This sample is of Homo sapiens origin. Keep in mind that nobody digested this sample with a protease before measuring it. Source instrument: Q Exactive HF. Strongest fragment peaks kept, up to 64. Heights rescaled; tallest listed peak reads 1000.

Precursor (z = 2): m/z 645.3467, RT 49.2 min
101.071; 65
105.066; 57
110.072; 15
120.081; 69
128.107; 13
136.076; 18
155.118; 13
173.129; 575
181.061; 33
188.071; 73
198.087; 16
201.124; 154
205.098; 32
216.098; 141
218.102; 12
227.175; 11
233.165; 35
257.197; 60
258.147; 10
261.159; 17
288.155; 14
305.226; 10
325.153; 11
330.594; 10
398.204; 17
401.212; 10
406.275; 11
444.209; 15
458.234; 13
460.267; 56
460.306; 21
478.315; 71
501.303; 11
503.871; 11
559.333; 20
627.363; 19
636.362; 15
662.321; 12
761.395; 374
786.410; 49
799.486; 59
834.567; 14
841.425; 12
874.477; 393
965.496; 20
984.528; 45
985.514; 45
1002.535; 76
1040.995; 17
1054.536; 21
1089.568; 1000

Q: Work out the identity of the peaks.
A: y1 (205.098), y3 (460.267), y4 (559.333), y6 (761.395), y7 (874.477), y8 (1002.535), y9 (1089.568), b2 (201.124), b3 (288.155), y8-H2O (984.528), y8-NH3 (985.514), b4-H2O (398.204), a2 (173.129), internal SQ-H2O (198.087), internal SQ (216.098), internal SQLD (444.209), internal DSVR (458.234), Imm-Q (101.071)

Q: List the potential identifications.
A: TVSQLDSVRVW
Est. probability: 99%
Also possible: none